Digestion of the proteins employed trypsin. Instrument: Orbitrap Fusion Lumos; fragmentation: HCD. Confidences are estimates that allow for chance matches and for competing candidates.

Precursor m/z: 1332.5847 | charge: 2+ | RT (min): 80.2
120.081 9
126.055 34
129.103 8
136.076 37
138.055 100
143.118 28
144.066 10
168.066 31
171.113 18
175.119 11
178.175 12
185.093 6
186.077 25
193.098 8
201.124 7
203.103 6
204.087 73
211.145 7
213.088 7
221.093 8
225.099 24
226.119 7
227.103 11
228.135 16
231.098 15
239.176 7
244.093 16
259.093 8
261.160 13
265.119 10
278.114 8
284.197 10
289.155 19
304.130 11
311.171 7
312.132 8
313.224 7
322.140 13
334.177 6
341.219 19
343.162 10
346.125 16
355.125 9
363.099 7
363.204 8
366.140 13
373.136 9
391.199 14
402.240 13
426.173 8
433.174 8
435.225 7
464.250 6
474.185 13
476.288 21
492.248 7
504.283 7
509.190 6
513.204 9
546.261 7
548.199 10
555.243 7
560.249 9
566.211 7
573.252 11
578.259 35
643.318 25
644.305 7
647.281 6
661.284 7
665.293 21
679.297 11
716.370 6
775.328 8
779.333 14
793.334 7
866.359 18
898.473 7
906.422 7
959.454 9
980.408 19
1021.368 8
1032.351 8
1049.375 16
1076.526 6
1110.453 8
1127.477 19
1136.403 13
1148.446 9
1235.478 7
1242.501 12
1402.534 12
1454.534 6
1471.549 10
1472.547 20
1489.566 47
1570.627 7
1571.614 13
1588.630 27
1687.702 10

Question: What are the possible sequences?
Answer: GILGYTEDQVVSC[+57.0215]DFNSNSHSSTF (confident)

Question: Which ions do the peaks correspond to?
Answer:
- y5, 578.259
- y6, 665.293
- y7, 779.333
- y8, 866.359
- y9, 980.408
- y10, 1127.477
- y11, 1242.501
- y12, 1402.534
- y13, 1489.566
- y14, 1588.630
- y15, 1687.702
- b2, 171.113
- b3, 284.197
- b4, 341.219
- b5, 504.283
- b10, 1076.526
- y5-H2O, 560.249
- y6-H2O, 647.281
- y10-NH3, 1110.453
- y13-H2O, 1471.549
- y13-NH3, 1472.547
- y14-H2O, 1570.627
- y14-NH3, 1571.614
- b9-H2O, 959.454
- a2, 143.118
- a4, 313.224
- a5, 476.288
- int(GYT-H2O), 304.130
- int(SHS), 312.132
- int(GYT), 322.140
- int(LGY), 334.177
- int(DQV), 343.162
- int(TED), 346.125
- int(EDQ-H2O), 355.125
- int(SC[+57.0215]D), 363.099
- int(EDQ), 373.136
- int(SNSH), 426.173
- int(LGYT), 435.225
- int(TEDQ), 474.185
- int(YTED), 509.190
- imm F, 120.081
- imm Y, 136.076

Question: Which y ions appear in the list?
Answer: y5, y6, y7, y8, y9, y10, y11, y12, y13, y14 and y15.

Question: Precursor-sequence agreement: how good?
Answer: Calc. m/z 1332.5796, error +3.9 ppm.